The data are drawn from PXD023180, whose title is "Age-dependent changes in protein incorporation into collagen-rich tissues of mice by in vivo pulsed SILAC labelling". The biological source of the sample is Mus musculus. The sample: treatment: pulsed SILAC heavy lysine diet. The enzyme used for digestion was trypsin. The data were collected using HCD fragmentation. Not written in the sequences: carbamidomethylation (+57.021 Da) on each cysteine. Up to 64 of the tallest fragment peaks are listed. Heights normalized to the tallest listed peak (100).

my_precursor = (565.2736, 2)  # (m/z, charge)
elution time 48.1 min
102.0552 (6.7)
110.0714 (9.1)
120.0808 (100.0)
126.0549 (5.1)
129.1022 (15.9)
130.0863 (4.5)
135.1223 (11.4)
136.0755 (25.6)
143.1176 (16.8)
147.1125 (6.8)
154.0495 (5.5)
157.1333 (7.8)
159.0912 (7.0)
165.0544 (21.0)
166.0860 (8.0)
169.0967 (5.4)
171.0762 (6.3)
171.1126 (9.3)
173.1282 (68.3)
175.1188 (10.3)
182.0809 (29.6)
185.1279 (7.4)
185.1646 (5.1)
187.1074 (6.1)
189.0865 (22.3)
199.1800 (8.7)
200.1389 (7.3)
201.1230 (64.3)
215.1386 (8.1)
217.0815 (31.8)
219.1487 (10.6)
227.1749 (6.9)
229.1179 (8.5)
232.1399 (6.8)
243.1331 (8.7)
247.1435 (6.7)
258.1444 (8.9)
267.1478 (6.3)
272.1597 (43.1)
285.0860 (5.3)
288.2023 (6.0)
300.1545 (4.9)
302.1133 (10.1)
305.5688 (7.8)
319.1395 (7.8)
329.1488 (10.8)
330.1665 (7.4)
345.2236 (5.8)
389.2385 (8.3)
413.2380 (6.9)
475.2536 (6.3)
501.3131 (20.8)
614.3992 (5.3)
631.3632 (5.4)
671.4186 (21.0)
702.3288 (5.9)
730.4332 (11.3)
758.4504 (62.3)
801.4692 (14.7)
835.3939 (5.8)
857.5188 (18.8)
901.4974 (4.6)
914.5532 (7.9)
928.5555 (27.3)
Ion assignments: 120.0808 [Imm-F] | 182.0809 [y1] | 136.0755 [Imm-Y] | 329.1488 [y2] | 102.0552 [Imm-E] | 702.3288 [b6]
Best match: TKDIEDVFY (55%)
Measured neutral mass: 1128.533 Da